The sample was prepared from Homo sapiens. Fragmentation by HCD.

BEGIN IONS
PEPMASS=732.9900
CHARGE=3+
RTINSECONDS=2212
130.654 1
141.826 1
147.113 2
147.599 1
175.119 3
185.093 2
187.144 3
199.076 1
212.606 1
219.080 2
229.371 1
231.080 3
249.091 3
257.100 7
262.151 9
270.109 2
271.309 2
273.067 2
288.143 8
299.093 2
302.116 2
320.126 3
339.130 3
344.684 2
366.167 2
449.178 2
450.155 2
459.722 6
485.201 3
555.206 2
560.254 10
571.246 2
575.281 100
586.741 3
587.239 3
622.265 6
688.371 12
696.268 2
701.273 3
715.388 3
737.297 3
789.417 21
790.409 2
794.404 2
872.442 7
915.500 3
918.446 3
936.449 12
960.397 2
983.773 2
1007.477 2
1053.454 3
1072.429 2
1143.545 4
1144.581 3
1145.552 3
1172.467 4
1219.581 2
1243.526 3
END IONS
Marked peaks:
175.119	y1
185.093	internal-PS
219.080	internal-AM[Oxidation]
231.080	internal-M[Oxidation]T-H2O
249.091	internal-M[Oxidation]T
262.151	y2
270.109	b3
288.143	y5^2
302.116	internal-TAM[Oxidation]-H2O
320.126	internal-TAM[Oxidation]
339.130	b4-H2O
344.684	y6^2
459.722	y8-H2O^2
485.201	b5
555.206	b6-NH3
575.281	y5
688.371	y6
701.273	b7
789.417	y7
918.446	y8-H2O
936.449	y8
960.397	b10
1007.477	y9
1172.467	b12-H2O
1219.581	y11-H2O
1243.526	b13-H2O
First choice: DGPSQSESATETAM[Oxidation]TLPSESR
Certainty: 99%
PTMs: oxidation on M14
Cleavages seen: 11 of 20
Species: Homo sapiens